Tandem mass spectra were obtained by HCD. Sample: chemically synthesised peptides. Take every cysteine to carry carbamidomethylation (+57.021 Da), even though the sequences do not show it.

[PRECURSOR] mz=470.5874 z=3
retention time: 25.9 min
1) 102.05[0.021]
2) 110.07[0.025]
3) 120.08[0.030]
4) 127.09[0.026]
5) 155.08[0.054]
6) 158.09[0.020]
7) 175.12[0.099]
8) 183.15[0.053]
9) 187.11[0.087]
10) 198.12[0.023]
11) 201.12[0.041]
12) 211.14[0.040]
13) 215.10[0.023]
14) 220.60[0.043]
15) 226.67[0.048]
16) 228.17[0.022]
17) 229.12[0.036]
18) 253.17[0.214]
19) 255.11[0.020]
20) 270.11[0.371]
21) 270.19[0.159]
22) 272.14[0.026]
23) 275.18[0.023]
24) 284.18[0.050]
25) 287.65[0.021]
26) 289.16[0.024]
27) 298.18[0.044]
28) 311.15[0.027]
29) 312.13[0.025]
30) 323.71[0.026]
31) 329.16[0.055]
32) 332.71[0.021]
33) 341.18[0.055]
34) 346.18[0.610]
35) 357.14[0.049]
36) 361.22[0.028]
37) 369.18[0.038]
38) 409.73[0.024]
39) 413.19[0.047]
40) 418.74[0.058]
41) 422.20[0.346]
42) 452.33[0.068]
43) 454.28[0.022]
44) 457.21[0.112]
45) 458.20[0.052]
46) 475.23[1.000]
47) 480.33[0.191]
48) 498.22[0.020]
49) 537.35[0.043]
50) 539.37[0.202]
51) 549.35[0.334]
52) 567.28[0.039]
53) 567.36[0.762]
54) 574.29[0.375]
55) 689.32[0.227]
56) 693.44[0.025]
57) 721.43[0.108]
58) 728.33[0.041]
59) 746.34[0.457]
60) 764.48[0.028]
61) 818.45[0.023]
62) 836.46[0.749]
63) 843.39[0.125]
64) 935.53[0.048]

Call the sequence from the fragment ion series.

For precursor m/z 470.5874 and charge 3+: neutral mass 1408.740 Da.

y ladder from the C-terminus, baseline water + proton = 19.018:
y1 175.12: +156.10 = R
y2 289.16: +114.04 = N
y3 346.18: +57.02 = G
y4 475.23: +129.05 = E
y5 574.29: +99.06 = V
y6 689.32: +115.03 = D
y7 746.34: +57.02 = G
y8 843.39: +97.05 = P
MH+ minus the last y ion: 566.36 = unidentified residues

The b series goes from the N-terminus, and its starting value is a proton (1.007):
b2 270.19: +269.18 = tentatively L/I + R, order unknown
b4 480.33: +210.14 = tentatively L/I + P, order unknown
b5 567.36: +87.03 = S
b7 721.43: +154.07 = tentatively G + P, order unknown
b8 836.46: +115.03 = D
b9 935.53: +99.07 = V

These steps get as far as {269.18}{210.14}SPGDVEGNR, leaving the gaps open.

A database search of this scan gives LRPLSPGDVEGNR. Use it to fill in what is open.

269.18 = LR (calculated 269.185)
210.14 = PL (calculated 210.137)
Total: 1408.742 Da calculated, 1408.740 Da from the precursor.

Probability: 99%
Matched peaks: 175.12 y1 +R; 289.16 y2 +N; 346.18 y3 +G; 475.23 y4 +E; 574.29 y5 +V; 287.65 y5^2; 689.32 y6 +D; 746.34 y7 +G; 843.39 y8 +P; 422.20 y8^2; 270.19 b2 +LR; 480.33 b4 +PL; 567.36 b5 +S; 284.18 b5^2; 332.71 b6^2 +P; 721.43 b7 +G; 361.22 b7^2; 836.46 b8 +D; 418.74 b8^2; 935.53 b9 +V; 158.09 y1-NH3; 272.14 y2-NH3; 329.16 y3-NH3; 457.21 y4-H2O; 458.20 y4-NH3; 728.33 y7-H2O; 413.19 y8-H2O^2; 253.17 b2-NH3; 127.09 b2-NH3^2; 549.35 b5-H2O; 275.18 b5-H2O^2; 323.71 b6-H2O^2; 818.45 b8-H2O; 409.73 b8-H2O^2; 452.33 a4; 539.37 a5; 693.44 a7; 155.08 int(PG); 183.15 int(PL-CO); 187.11 int(DV-CO); 201.12 int(LS); 211.14 int(PL); 215.10 int(DV); 229.12 int(VE); 270.11 int(PGD); 298.18 int(PLS); 357.14 int(SPGD); 369.18 int(PGDV); 454.28 int(RPLS); 498.22 int(PGDVE); 567.28 int(PLSPGD); 102.05 imm(E)